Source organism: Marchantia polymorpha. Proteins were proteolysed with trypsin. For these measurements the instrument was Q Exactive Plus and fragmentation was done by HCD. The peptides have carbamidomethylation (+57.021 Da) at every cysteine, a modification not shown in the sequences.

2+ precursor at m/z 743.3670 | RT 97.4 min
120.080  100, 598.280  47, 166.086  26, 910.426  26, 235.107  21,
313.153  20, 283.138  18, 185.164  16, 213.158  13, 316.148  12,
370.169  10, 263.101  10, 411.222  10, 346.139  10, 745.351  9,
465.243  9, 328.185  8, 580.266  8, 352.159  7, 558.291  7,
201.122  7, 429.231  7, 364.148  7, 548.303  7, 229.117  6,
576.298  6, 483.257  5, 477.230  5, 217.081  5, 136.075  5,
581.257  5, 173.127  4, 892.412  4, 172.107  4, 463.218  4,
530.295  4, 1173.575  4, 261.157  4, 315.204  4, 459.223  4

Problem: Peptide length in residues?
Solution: Length: 13 residues.

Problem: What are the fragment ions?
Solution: 120.08: F immonium | 166.09: y1 | 173.13: internal SI-CO | 185.16: a2 | 201.12: internal SI | 213.16: b2 | 217.08: internal DT | 229.12: internal ID | 235.11: internal DF-CO | 263.10: internal DF | 283.14: internal PGQ | 313.15: y2 | 316.15: internal VDT | 328.19: b3 | 346.14: internal DTF-H2O | 364.15: internal DTF | 370.17: internal PGQS | 411.22: b4-H2O | 429.23: b4 | 463.22: internal VDTF | 483.26: internal PGQSI | 548.30: a5 | 558.29: b5-H2O | 576.30: b5 | 598.28: internal PGQSID | 892.41: y8-H2O | 910.43: y8 | 1173.58: b11

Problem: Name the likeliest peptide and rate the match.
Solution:
#1 LVDTFPGQSIDFF (prob. 99%)

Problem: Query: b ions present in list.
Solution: b2, b3, b4, b5 and b11.

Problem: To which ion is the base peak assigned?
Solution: m/z 120.080 corresponds to F immonium, i.e. the immonium ion of phenylalanine.

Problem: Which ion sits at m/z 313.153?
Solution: The identity of the m/z 313.153 peak is y2: the last 2 residues (FF), charge 1+.

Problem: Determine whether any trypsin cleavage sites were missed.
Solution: None.